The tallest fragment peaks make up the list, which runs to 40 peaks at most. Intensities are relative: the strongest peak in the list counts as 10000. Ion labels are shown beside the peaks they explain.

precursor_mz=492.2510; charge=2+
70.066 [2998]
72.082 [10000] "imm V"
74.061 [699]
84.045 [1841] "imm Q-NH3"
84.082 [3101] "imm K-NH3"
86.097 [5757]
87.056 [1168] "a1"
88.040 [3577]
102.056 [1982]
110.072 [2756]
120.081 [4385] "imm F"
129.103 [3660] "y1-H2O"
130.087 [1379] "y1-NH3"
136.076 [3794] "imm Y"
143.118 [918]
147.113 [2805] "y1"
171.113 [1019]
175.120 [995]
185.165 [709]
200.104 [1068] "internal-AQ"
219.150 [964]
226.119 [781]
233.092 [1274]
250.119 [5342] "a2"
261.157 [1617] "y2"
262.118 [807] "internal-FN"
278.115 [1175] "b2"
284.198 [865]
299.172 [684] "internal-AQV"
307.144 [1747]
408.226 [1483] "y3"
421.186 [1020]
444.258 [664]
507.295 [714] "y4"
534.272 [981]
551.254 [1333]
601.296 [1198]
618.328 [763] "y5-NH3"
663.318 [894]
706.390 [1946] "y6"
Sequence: NYAQVFNK - 99%
Modifications: none | Elemental formula: C45H66N12O13 | Monoisotopic mass: 982.4872 Da | Error: +0.2 ppm | Share of listed intensity explained: 59% | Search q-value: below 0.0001 | Organism: Homo sapiens | Observed mass: 982.487 Da

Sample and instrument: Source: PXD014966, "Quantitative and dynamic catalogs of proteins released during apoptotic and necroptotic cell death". Sample organism: Homo sapiens. Conditions of this sample: time: 7 h; method: label-free. Proteins were digested with trypsin. Peptide fragmentation: HCD.